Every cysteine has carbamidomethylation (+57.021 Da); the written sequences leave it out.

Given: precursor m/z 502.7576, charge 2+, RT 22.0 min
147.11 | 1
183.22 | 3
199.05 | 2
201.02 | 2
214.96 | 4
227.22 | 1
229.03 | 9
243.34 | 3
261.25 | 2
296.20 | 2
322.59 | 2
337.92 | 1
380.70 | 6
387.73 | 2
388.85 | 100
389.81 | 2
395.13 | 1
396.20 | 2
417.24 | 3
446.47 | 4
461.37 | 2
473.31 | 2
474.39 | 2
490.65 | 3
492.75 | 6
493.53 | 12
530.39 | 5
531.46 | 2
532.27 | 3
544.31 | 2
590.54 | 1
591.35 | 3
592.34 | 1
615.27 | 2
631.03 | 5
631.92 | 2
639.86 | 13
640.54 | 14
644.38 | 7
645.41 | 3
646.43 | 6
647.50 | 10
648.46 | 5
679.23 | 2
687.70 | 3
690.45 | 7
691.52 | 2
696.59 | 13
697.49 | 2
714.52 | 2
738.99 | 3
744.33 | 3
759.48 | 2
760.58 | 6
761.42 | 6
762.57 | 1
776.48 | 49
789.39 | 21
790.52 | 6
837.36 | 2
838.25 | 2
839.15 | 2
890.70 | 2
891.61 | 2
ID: IDPFAAENK
Match probability: 0.99
Modifications: none
Calculated monoisotopic mass: 1003.4975 Da
Organism: Acetobacterium wieringae
Precursor neutral mass: 1003.501 Da
Order not fixed by the main ion series: I1-D2, A5-E7, N8-K9
Identified fragments: 388.85 y7^2, 776.48 y7, 493.53 parent-18^2, 229.03 b2, 532.27 y5, 744.33 b7, 201.02 a2, 679.23 y6

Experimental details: Organisms in this study: Acetobacterium wieringae and Anaerotignum neopropionicum DSM 3847. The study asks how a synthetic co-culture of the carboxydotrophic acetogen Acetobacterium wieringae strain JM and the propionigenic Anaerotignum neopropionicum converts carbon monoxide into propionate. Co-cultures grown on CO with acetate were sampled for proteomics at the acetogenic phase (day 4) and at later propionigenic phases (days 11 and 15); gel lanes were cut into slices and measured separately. Recorded for this sample: strain: Acetobacterium wieringae strain JM + Anaerotignum neopropionicum DSM 3847; material: cell pellet; treatment: carbon monoxide with 20 mM acetate; medium: basal medium with 1 mM formate, 0.1 g/L yeast extract, 20 mM acetate, CO/N2/CO2 (50:30:20) headspace; time: day 4; extract: SDS lysate, in-gel trypsin digest; fraction: gel slice 1. For digestion, trypsin was used. MS2 spectra: CID, acquired on LTQ Orbitrap. Fragment m/z values are accurate only to about 0.5.